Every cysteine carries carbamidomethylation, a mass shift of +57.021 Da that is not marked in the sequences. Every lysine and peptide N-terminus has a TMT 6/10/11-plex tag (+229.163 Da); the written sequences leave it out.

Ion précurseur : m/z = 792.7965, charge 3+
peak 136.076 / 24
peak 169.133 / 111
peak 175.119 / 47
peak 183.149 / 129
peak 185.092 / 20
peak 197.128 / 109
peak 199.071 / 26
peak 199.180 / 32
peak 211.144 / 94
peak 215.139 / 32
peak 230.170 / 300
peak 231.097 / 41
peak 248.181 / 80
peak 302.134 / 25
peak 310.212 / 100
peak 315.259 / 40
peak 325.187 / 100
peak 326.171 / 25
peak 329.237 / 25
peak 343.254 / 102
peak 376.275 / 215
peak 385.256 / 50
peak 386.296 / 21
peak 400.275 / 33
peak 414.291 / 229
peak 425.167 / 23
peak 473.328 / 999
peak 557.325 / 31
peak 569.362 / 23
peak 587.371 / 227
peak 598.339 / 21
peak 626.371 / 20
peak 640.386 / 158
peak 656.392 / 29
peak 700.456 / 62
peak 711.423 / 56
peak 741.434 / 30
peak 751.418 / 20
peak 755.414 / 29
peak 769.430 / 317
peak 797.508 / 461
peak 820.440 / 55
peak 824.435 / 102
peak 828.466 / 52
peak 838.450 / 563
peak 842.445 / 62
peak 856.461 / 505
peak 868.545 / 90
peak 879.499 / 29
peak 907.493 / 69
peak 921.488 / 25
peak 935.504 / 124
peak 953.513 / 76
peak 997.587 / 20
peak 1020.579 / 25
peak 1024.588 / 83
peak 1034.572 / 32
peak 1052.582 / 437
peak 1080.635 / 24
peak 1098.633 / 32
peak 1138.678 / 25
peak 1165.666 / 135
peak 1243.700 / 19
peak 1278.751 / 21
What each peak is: 376.28 = y1 +K; 473.33 = y2 +P; 587.37 = y3 +N; 700.46 = y4 +L; 797.51 = y5 +P; 868.55 = y6 +A; 997.59 = y7 +E; 1098.63 = y8 +T; 343.25 = b1 +I; 414.29 = b2 +A; 640.39 = b4 +PE; 769.43 = b5 +E; 856.46 = b6 +S; 953.51 = b7 +P; 1052.58 = b8 +V; 1165.67 = b9 +L; 1278.75 = b10 +L; 569.36 = y3-H2O; 751.42 = b5-H2O; 838.45 = b6-H2O; 935.50 = b7-H2O; 1034.57 = b8-H2O; 315.26 = a1; 386.30 = a2; 741.43 = a5; 828.47 = a6; 1024.59 = a8; 169.13 = internal-PV-CO; 183.15 = internal-PL-CO; 185.09 = internal-SP; 197.13 = internal-PV; 211.14 = internal-PL; 215.14 = internal-LT; 231.10 = internal-TE; 302.13 = internal-TEA; 310.21 = internal-PVL; 325.19 = internal-PLN; 230.17 = intact tag
Match: IAPEESPVLLTEAPLNPK
Est. probability: 99%
Molecular formula: C103[13C]8H184N22[15N]2O32; Monoisotopic mass: 2375.3718 Da; Matched intensity: 86%; Observed mass: 2375.368 Da; Residues whose order the peaks leave open: P3-E4

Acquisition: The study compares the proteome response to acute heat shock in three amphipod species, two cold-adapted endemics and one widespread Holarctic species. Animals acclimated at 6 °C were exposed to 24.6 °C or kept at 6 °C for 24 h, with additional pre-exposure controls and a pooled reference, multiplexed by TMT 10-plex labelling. Recorded for this sample: organism: Eulimnogammarus verrucosus; material: whole body; mixed conditions: heat shock (24.6 °C, 24 h), control 6 °C before and after exposition, pooled reference. Enzyme: trypsin. Run on Q Exactive. Charge deconvolution was applied to those fragments whose charge was readable.